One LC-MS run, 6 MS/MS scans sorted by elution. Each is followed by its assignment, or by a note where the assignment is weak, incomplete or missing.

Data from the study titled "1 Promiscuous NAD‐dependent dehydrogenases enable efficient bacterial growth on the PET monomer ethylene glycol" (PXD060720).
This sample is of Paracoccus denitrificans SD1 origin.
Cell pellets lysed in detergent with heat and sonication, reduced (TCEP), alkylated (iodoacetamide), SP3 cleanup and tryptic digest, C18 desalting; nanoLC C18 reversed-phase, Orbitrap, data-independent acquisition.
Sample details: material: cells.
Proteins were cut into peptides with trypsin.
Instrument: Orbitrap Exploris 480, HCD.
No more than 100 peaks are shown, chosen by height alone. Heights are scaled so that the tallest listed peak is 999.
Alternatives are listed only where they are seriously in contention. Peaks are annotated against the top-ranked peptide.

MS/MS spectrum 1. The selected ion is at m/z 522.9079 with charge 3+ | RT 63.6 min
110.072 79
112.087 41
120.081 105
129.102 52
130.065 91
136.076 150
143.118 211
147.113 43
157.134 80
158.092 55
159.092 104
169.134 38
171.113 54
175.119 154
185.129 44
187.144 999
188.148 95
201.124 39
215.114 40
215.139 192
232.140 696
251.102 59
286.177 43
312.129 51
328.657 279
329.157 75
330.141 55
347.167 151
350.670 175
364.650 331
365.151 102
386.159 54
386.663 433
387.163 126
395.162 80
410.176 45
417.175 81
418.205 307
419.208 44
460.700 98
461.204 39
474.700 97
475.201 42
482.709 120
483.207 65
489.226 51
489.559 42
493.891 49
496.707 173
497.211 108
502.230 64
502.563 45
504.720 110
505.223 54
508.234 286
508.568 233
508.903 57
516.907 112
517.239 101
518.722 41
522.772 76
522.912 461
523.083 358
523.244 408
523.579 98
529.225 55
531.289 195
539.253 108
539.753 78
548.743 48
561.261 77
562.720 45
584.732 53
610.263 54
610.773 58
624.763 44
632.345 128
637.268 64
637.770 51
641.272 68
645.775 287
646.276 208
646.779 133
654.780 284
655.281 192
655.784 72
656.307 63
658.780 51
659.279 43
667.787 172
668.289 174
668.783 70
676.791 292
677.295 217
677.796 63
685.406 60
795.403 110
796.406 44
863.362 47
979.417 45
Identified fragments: 175.119 [y1 +R]; 232.140 [y2 +G]; 347.167 [y3 +D]; 418.205 [y4 +A]; 531.289 [y5 +L]; 632.345 [y6 +T]; 795.403 [y7 +Y]; 584.732 [y10++ +YGD[+37.9469]]; 641.272 [y11++ +L]; 676.791 [y12++ +A]; 489.226 [y13+++ +I]; 215.139 [b2 +TI]; 286.177 [b3 +A]; 158.092 [y1-NH3]; 215.114 [y2-NH3]; 329.157 [y3-H2O]; 330.141 [y3-NH3]; 667.787 [y12-H2O++]; 668.289 [y12-NH3++]; 187.144 [a2]; 516.907 [p-H2O+++]; 522.912 [p+++]; 157.134 [int. IA-CO]; 185.129 [int. IA]; 112.087 [Imm-R-NH3]; 136.076 [Imm-Y]; 188.148 [a2 M+1]; 419.208 [y4 M+1]; 489.559 [y13+++ M+1]; 517.239 [p-H2O+++ M+1]; 523.244 [p+++ M+1]; 523.579 [p+++ M+2]; 677.295 [y12++ M+1]; 677.796 [y12++ M+2]; 796.406 [y7 M+1]
Candidate: TIALYGDYTLADGR with a calcium ion in place of two protons (+37.947 Da) (unlocalised) (prob. 90%)

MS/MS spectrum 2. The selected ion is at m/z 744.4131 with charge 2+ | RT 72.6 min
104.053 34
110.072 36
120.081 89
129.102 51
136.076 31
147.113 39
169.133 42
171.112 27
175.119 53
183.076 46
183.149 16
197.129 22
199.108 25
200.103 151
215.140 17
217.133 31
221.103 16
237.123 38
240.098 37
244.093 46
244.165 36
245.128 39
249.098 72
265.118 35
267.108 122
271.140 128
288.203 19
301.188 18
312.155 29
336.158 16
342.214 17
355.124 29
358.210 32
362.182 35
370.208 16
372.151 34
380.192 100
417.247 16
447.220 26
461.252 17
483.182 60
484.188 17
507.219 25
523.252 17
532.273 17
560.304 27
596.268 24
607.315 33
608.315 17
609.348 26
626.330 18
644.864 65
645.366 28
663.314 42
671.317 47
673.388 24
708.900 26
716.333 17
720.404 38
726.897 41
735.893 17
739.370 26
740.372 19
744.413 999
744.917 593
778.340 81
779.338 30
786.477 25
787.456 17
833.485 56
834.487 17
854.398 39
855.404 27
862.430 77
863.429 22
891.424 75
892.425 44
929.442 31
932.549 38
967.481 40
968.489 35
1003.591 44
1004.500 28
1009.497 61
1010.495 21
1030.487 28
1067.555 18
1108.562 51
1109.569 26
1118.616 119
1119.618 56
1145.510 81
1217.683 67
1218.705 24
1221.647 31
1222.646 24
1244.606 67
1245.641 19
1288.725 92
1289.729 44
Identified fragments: no assignments
Candidate: no peptide assigned

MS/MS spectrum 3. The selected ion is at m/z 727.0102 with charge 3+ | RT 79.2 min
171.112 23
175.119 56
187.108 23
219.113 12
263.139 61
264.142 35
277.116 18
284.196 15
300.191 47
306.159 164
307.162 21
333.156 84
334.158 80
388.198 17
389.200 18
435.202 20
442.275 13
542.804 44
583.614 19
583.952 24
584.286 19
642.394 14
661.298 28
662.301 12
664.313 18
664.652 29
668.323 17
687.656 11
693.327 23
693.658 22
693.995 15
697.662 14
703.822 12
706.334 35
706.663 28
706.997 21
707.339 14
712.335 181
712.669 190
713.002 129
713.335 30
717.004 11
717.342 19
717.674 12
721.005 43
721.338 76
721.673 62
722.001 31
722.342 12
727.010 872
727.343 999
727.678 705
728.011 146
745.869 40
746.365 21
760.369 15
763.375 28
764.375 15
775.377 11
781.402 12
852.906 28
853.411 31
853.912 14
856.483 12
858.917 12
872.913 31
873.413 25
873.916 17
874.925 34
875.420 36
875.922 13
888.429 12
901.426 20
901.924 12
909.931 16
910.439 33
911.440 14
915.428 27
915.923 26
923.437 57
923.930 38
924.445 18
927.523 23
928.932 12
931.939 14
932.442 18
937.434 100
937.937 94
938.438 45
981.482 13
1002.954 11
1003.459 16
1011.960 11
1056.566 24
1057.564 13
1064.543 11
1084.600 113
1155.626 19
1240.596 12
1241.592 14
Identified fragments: no assignments
Candidate: unknown

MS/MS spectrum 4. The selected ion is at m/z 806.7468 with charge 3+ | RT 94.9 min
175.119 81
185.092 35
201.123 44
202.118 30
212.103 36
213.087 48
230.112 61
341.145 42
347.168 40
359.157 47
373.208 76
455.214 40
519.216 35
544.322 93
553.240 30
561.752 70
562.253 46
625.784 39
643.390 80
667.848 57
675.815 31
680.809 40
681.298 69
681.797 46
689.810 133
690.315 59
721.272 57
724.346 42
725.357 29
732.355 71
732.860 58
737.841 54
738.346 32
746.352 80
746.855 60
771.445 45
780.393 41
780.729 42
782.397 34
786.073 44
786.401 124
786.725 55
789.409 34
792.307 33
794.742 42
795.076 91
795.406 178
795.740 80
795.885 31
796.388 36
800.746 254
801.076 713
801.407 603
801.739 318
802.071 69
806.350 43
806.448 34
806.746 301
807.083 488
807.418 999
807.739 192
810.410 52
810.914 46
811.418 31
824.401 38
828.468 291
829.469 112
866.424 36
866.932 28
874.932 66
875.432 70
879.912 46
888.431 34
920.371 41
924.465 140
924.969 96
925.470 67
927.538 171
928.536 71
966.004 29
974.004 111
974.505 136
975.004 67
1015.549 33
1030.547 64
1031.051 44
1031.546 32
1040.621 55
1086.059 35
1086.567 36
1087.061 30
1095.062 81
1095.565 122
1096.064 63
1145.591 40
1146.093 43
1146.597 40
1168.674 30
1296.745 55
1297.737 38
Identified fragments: 175.119 [y1 +R]; 544.322 [y5]; 643.390 [y6 +V]; 771.445 [y7 +Q]; 828.468 [y8 +G]; 927.538 [y9 +V]; 1040.621 [y10 +L]; 1168.674 [y11 +Q]; 1296.745 [y12 +Q]; 810.410 [y15++ +GID[+37.9469]]; 874.932 [y16++ +E]; 924.465 [y17++ +V]; 974.004 [y18++ +V]; 1030.547 [y19++ +I]; 1095.062 [y20++ +E]; 1145.591 [y21++ +T]; 230.112 [b2 +QT]; 359.157 [b3 +E]; 866.424 [y16-NH3++]; 1086.059 [y20-H2O++]; 212.103 [b2-H2O]; 213.087 [b2-NH3]; 341.145 [b3-H2O]; 455.214 [b4-NH3]; 782.397 [b7-NH3]; 202.118 [a2]; 800.746 [p-H2O+++]; 801.076 [p-NH3+++]; 806.746 [p+++]; 801.407 [p-NH3+++ M+1]; 801.739 [p-NH3+++ M+2]; 802.071 [p-NH3+++ M+3]; 807.083 [p+++ M+1]; 807.418 [p+++ M+2]; 810.914 [y15++ M+1]; 811.418 [y15++ M+2]; 829.469 [y8 M+1]; 866.932 [y16-NH3++ M+1]; 875.432 [y16++ M+1]; 924.969 [y17++ M+1]; 925.470 [y17++ M+2]; 928.536 [y9 M+1]; 974.505 [y18++ M+1]; 975.004 [y18++ M+2]; 1031.051 [y19++ M+1]; 1031.546 [y19++ M+2]; 1086.567 [y20-H2O++ M+1]; 1087.061 [y20-H2O++ M+2]; 1095.565 [y20++ M+1]; 1096.064 [y20++ M+2]; 1146.093 [y21++ M+1]; 1146.597 [y21++ M+2]; 1297.737 [y12 M+1]
Candidate: QTEIVVEGIDQQLVGQVAANIR plus a calcium ion in place of two protons (+37.947 Da), site not determined (prob. 90%)

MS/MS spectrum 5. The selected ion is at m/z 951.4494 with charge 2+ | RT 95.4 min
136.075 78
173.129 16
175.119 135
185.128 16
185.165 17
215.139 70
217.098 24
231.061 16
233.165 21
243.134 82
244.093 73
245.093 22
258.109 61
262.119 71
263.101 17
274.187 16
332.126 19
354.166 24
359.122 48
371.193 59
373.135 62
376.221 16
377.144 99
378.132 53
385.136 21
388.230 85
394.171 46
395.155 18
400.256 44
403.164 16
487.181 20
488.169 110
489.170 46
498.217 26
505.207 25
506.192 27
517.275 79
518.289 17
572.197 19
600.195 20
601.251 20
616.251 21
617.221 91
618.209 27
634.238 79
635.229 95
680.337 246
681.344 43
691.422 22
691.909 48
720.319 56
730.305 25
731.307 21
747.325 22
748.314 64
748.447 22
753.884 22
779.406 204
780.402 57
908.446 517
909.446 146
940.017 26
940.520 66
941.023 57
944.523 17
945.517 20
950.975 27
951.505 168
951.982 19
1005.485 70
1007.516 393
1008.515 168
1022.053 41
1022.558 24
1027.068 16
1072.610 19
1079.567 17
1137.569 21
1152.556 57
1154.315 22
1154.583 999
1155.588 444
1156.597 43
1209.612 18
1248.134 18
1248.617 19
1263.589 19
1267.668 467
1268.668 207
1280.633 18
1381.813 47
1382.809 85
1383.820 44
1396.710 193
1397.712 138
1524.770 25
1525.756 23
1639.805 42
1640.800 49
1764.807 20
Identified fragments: 175.119 [y1 +R]; 274.187 [y2 +V]; 388.230 [y3 +N]; 517.275 [y4 +E]; 680.337 [y5 +Y]; 779.406 [y6 +V]; 908.446 [y7 +E]; 1007.516 [y8 +V]; 1154.583 [y9 +F]; 1267.668 [y10 +I]; 1396.710 [y11 +E]; 1524.770 [y12 +Q]; 1639.805 [y13 +D]; 263.101 [b2 +FN[+0.9840]]; 378.132 [b3 +D]; 506.192 [b4 +Q]; 635.229 [b5 +E]; 748.314 [b6 +I]; 753.884 [y12-H2O++]; 245.093 [b2-H2O]; 617.221 [b5-H2O]; 618.209 [b5-NH3]; 730.305 [b6-H2O]; 720.319 [a6]; 215.139 [int. EI-CO]; 231.061 [int. N[+0.9840]D]; 243.134 [int. EI]; 244.093 [int. DQ]; 258.109 [int. QE]; 359.122 [int. N[+0.9840]DQ]; 371.193 [int. QEI]; 373.135 [int. DQE]; 136.075 [Imm-Y]; 681.344 [y5 M+1]; 731.307 [b6-H2O M+1]; 909.446 [y7 M+1]; 1008.515 [y8 M+1]; 1155.588 [y9 M+1]; 1156.597 [y9 M+2]; 1268.668 [y10 M+1]; 1397.712 [y11 M+1]; 1640.800 [y13 M+1]
Candidate: FN[+0.9840]DQEIFVEVYENVR (prob. 95%)
Formula: C86H124N20O29 | Monoisotopic mass: 1900.8843 Da | Precursor error: -0.0 ppm | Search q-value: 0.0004

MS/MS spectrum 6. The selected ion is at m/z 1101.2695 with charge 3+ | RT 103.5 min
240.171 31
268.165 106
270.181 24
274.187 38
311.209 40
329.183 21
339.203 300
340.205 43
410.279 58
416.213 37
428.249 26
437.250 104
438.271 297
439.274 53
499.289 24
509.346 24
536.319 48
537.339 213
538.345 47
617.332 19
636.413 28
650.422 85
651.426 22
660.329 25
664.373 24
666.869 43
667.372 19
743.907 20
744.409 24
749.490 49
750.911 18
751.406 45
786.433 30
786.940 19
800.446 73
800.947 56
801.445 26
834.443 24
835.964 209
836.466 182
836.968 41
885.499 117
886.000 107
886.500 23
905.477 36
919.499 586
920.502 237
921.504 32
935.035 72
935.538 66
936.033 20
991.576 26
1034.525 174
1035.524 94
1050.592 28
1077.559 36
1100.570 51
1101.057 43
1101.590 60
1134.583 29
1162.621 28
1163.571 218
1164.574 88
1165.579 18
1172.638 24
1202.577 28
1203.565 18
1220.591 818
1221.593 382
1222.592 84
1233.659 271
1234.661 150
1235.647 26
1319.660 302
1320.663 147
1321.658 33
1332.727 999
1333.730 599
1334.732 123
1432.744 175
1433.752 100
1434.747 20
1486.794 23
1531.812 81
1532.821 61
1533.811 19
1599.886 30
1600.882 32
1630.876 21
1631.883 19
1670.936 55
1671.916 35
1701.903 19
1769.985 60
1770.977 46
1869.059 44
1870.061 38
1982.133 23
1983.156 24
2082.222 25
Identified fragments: 274.187 [y2 +VR]; 437.250 [y3 +Y]; 536.319 [y4 +V]; 664.373 [y5 +Q]; 751.406 [y6 +S]; 919.499 [y8 +PA]; 1034.525 [y9 +D]; 1163.571 [y10 +E]; 1220.591 [y11 +G]; 1319.660 [y12 +V]; 660.329 [y12++]; 1432.744 [y13 +L]; 1531.812 [y14 +V]; 1630.876 [y15 +V]; 1701.903 [y16 +A]; 329.183 [b4]; 428.249 [b5 +V]; 499.289 [b6 +A]; 1077.559 [b12]; 1134.583 [b13 +G]; 1233.659 [b14 +V]; 617.332 [b14++]; 1332.727 [b15 +V]; 666.869 [b15++]; 1486.794 [b17 +PG]; 743.907 [b17++]; 1599.886 [b18 +L]; 800.446 [b18++]; 1670.936 [b19 +A]; 835.964 [b19++]; 1769.985 [b20 +V]; 885.499 [b20++]; 1869.059 [b21 +V]; 935.035 [b21++]; 1982.133 [b22 +L]; 991.576 [b22++]; 1202.577 [y11-H2O]; 1203.565 [y11-NH3]; 1172.638 [y23-NH3++]; 268.165 [int. PGL]; 270.181 [int. AVV]; 339.203 [int. PGLA]; 438.271 [int. PGLAV]; 537.339 [int. PGLAVV]; 340.205 [int. PGLA M+1]; 439.274 [int. PGLAV M+1]; 538.345 [int. PGLAVV M+1]; 667.372 [b15++ M+1]; 744.409 [b17++ M+1]; 800.947 [b18++ M+1]; 801.445 [b18++ M+2]; 836.466 [b19++ M+1]; 836.968 [b19++ M+2]; 886.000 [b20++ M+1]; 886.500 [b20++ M+2]; 920.502 [y8 M+1]; 921.504 [y8 M+2]; 935.538 [b21++ M+1]; 936.033 [b21++ M+2]; 1035.524 [y9 M+1]; 1164.574 [y10 M+1]; 1165.579 [y10 M+2]; 1221.593 [y11 M+1]; 1222.592 [y11 M+2]; 1234.661 [b14 M+1]; 1320.663 [y12 M+1]; 1321.658 [y12 M+2]; 1333.730 [b15 M+1]; 1334.732 [b15 M+2]; 1433.752 [y13 M+1]; 1434.747 [y13 M+2]; 1532.821 [y14 M+1]; 1533.811 [y14 M+2]; 1600.882 [b18 M+1]; 1631.883 [y15 M+1]; 1770.977 [b20 M+1]; 1870.061 [b21 M+1]
Candidate: VASAVAGLEAAHGVVPGLAVVLVGEDPASQVYVR with an M+1 precursor (prob. 99%)
Formula: C148H242N40O45 | Monoisotopic mass: 3299.7878 Da | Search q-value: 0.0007